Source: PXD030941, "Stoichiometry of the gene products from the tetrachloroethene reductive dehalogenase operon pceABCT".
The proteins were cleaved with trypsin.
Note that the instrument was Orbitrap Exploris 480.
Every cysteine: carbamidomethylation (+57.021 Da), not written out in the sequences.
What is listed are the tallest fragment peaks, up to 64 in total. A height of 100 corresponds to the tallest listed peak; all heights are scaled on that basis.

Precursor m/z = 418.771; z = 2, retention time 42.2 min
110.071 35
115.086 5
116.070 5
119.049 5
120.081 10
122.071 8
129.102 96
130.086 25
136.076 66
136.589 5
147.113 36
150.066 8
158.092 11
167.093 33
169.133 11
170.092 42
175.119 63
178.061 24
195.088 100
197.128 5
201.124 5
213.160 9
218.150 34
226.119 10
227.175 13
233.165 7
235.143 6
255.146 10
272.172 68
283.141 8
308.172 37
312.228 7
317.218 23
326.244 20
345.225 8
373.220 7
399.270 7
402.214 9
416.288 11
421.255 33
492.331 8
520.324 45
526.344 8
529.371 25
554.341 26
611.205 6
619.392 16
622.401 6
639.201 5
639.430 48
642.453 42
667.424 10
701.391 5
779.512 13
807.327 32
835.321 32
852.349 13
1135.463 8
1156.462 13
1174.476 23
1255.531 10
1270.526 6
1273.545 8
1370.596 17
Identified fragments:
147.113 y1 +K
218.150 y2 +A
317.218 y3 +V
416.288 y4 +V
529.371 y5 +L
642.453 y6 +I
779.512 y7 +H
195.088 b2 +GH
308.172 b3 +I
421.255 b4 +L
520.324 b5 +V
619.392 b6 +V
129.102 y1-H2O
130.086 y1-NH3
201.124 y2-NH3
167.093 a2
492.331 a5
312.228 LVV internal
326.244 ILV internal
110.071 immonium H
Peptide: GHILVVAK
ID confidence: 99%
Other candidates: n/a
Calculated mass: 835.5280 Da; Share of listed intensity explained: 48%; Backbone bonds with an ion: 7 of 7; Measured neutral mass: 835.527 Da; Peptide ends: one end was not made by the enzyme; Stretches of unproven order: none